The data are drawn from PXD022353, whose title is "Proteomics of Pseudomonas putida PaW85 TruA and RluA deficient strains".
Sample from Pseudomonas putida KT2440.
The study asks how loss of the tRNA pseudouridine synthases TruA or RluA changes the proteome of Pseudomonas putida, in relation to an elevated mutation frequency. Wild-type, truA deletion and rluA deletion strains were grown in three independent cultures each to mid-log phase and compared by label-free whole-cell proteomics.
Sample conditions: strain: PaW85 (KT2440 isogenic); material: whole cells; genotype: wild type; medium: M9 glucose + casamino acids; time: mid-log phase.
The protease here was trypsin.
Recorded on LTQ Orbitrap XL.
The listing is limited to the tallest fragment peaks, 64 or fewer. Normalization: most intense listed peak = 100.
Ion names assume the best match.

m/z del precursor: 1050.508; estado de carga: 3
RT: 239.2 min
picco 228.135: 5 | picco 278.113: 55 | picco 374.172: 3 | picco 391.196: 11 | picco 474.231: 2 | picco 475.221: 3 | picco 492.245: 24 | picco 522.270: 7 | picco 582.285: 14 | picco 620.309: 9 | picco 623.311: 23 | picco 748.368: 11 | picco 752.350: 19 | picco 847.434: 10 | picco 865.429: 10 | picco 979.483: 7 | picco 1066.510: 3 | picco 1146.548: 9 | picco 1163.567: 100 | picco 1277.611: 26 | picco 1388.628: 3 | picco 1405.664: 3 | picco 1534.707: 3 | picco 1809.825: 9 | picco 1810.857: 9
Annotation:
522.270	y5
623.311	y6 +T
752.350	y7 +E
865.429	y8 +L
979.483	y9 +N
1066.510	y10 +S
1163.567	y11 +P
582.285	y11²⁺
1277.611	y12 +N
1405.664	y13 +Q
1534.707	y14 +E
1809.825	y17 +GAF
278.113	b2 +YN
391.196	b3 +I
492.245	b4 +T
847.434	y8-H2O
1146.548	y11-NH3
1388.628	y13-NH3
374.172	b3-NH3
474.231	b4-H2O
475.221	b4-NH3
228.135	internal-NI
620.309	internal-PEFFV
748.368	internal-PEFFVQ
Rank 1: YNITPEFFVQVGAFEQNPSNLETGNGFK at M+2 (98%)
Modified residues: none
Elemental formula: C144H207N35O45
Monoisotopic mass: 3146.4985 Da
Intensity explained: 98%
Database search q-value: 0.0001
Measured neutral mass: 3148.502 Da (M+2 peak)